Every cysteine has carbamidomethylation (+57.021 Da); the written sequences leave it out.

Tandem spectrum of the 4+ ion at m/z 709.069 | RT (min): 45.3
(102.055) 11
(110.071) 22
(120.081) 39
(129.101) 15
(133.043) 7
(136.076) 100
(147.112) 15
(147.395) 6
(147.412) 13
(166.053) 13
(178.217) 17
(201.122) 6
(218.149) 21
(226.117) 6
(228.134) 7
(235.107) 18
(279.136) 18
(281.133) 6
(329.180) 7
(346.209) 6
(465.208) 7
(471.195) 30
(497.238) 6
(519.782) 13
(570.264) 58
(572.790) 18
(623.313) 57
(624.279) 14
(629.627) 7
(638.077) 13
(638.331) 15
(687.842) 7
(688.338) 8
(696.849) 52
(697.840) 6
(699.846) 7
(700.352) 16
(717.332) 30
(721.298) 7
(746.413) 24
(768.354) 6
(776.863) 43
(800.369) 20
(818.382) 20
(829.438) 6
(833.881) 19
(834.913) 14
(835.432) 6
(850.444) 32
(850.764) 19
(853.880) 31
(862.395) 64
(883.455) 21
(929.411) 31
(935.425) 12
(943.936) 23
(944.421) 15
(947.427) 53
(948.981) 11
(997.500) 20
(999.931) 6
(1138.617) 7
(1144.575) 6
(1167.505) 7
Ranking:
* DFAHVFTEYGNCFTFNHGETLQAK 0.99
Modified residues: only the fixed ones | Elemental formula: C128H177N33O39S | Theoretical neutral mass: 2832.2602 Da | Intensity explained: 77% | Precursor neutral mass: 2832.247 Da
Peak assignments:
(102.055) 11 (E immonium)
(110.071) 22 (H immonium)
(120.081) 39 (F immonium)
(129.101) 15 (y1-H2O)
(133.043) 7 (C(cam) immonium)
(136.076) 100 (Y immonium)
(147.112) 15 (y1)
(147.395) 6 (unknown)
(147.412) 13 (unknown)
(166.053) 13 (unknown)
(178.217) 17 (unknown)
(201.122) 6 (y2-NH3)
(218.149) 21 (y2)
(226.117) 6 (unknown)
(228.134) 7 (unknown)
(235.107) 18 (a2)
(279.136) 18 (unknown)
(281.133) 6 (unknown)
(329.180) 7 (y3-NH3)
(346.209) 6 (y3)
(465.208) 7 (b8-H2O(2+))
(471.195) 30 (b4)
(497.238) 6 (unknown)
(519.782) 13 (unknown)
(570.264) 58 (b5)
(572.790) 18 (y10(2+))
(623.313) 57 (y11(2+))
(624.279) 14 (unknown)
(629.627) 7 (y16(3+))
(638.077) 13 (unknown)
(638.331) 15 (unknown)
(687.842) 7 (y12-H2O(2+))
(688.338) 8 (y12-NH3(2+))
(696.849) 52 (y12(2+))
(697.840) 6 (unknown)
(699.846) 7 (unknown)
(700.352) 16 (unknown)
(717.332) 30 (b6)
(721.298) 7 (b12(2+))
(746.413) 24 (y7)
(768.354) 6 (y13-NH3(2+))
(776.863) 43 (y13(2+))
(800.369) 20 (b7-H2O)
(818.382) 20 (b7)
(829.438) 6 (unknown)
(833.881) 19 (y14(2+))
(834.913) 14 (unknown)
(835.432) 6 (unknown)
(850.444) 32 (unknown)
(850.764) 19 (unknown)
(853.880) 31 (y15-NH3(2+))
(862.395) 64 (y15(2+))
(883.455) 21 (y8)
(929.411) 31 (b8-H2O)
(935.425) 12 (y16-NH3(2+))
(943.936) 23 (y16(2+))
(944.421) 15 (unknown)
(947.427) 53 (b8)
(948.981) 11 (unknown)
(997.500) 20 (y9)
(999.931) 6 (y17-NH3(2+))
(1138.617) 7 (unknown)
(1144.575) 6 (y10)
(1167.505) 7 (b10)

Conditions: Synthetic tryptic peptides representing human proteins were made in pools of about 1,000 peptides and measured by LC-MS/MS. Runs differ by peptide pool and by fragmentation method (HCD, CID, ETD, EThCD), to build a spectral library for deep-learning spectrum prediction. The sample: run type: standard; material: synthetic tryptic peptide pool. These are HCD spectra acquired on Orbitrap Fusion ETD. Source: synthetic peptides.